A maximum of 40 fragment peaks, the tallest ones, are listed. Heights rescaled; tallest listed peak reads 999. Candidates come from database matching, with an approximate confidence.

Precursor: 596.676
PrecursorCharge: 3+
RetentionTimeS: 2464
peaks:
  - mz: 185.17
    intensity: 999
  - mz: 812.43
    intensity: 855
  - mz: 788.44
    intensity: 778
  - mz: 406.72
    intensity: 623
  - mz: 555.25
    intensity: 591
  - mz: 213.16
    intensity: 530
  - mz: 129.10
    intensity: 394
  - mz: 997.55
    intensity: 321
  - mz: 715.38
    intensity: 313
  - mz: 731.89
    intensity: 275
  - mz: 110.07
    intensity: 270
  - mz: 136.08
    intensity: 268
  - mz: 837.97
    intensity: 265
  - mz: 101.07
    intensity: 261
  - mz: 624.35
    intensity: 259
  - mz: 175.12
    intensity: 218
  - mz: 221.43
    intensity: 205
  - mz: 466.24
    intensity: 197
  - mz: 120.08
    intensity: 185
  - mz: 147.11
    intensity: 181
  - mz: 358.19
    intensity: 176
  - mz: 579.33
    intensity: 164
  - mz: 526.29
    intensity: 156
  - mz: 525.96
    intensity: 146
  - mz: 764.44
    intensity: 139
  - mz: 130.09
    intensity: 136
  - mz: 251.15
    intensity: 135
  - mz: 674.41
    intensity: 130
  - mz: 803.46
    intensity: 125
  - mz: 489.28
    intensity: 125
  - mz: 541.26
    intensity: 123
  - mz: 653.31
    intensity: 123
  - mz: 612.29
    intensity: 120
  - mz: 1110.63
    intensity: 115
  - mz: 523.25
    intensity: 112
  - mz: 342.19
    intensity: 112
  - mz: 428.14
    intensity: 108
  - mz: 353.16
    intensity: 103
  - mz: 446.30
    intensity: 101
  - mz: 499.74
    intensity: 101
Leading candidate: IVLSQHLGKPPEVTNR, probability 99%
Elemental formula: C79H134N24O23
Monoisotopic mass: 1787.0054 Da
Measured neutral mass: 1787.006 Da
Order taken from the database: S4-Q5, G8-K9, P11-E12, V13-N15
Interpreted peaks:
  185.17 a(2)+
  812.43 y(7)+
  788.44 y(14)++
  406.72 y(7)++
  213.16 b(2)+
  997.55 y(9)+
  715.38 y(6)+
  731.89 y(13)++
  110.07 imm. H
  837.97 y(15)++
  101.07 imm. Q
  624.35 y(11)++
  175.12 y(1)+
  466.24 LSQH internal
  358.19 y(6)++
  526.29 y(14)+++ M+1
  525.96 y(14)+++
  251.15 HL internal
  489.28 y(4)+
  1110.63 y(10)+
  353.16 SQH internal

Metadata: The biological source of the sample is Homo sapiens. Sample details: material: kidney tissue; method: LC-MS/MS, Q Exactive HF. Which fragmentation method? HCD.